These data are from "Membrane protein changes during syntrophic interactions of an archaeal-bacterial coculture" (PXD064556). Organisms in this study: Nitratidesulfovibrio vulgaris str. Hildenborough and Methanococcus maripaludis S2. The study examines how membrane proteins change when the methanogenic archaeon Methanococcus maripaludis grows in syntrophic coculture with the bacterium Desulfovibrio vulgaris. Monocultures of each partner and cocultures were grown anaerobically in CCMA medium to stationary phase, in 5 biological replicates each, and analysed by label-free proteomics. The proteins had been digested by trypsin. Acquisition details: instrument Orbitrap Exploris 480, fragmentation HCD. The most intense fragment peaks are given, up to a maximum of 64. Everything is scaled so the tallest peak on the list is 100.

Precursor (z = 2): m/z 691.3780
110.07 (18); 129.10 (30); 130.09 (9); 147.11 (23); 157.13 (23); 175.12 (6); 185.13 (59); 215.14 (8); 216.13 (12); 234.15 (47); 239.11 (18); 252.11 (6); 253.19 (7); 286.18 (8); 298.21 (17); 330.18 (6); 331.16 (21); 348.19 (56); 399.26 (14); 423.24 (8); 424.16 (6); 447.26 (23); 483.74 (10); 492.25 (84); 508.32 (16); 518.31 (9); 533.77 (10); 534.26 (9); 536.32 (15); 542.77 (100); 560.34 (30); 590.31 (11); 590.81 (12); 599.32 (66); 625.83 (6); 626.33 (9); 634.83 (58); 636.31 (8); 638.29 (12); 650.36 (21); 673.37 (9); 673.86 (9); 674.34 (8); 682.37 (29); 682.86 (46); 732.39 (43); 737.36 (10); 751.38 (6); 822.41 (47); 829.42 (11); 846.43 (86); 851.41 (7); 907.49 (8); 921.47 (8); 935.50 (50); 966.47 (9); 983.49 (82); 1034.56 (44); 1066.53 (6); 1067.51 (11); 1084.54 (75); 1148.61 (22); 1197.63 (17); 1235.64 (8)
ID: IAITHNGDIVNSK (confident, 99%)
Mods: none; Chemical formula: C59H100N18O20; Theoretical neutral mass: 1380.7361 Da; Precursor error: +3.8 ppm; Neutral mass: 1380.741 Da; Stretches of unproven order: G7-D8
Identified fragments: {"imm H": 110.07, "y1-H2O": 129.10, "y1-NH3": 130.09, "y1": 147.11, "a2": 157.13, "b2": 185.13, "internal IT": 215.14, "y2-H2O": 216.13, "y2": 234.15, "internal TH": 239.11, "internal HN": 252.11, "internal AIT": 286.18, "b3": 298.21, "y3-H2O": 330.18, "y3-NH3": 331.16, "y3": 348.19, "b4": 399.26, "internal HNGD": 424.16, "y4": 447.26, "y9-NH3^2+": 483.74, "y9^2+": 492.25, "a5": 508.32, "b5-H2O": 518.31, "y10-H2O^2+": 533.77, "y10-NH3^2+": 534.26, "b5": 536.32, "y10^2+": 542.77, "y5": 560.34, "y11-H2O^2+": 590.31, "y11-NH3^2+": 590.81, "y11^2+": 599.32, "y12-H2O^2+": 625.83, "y12-H2O^2+ M+1": 626.33, "y12^2+": 634.83, "b6": 650.36, "parent-H2O^2+": 682.37, "parent-NH3^2+": 682.86, "y7": 732.39, "b8": 822.41, "y8": 846.43, "b9": 935.50, "y9-NH3": 966.47, "y9": 983.49, "b10": 1034.56, "y10-H2O": 1066.53, "y10-NH3": 1067.51, "y10": 1084.54, "b11": 1148.61, "y11": 1197.63, "b12": 1235.64}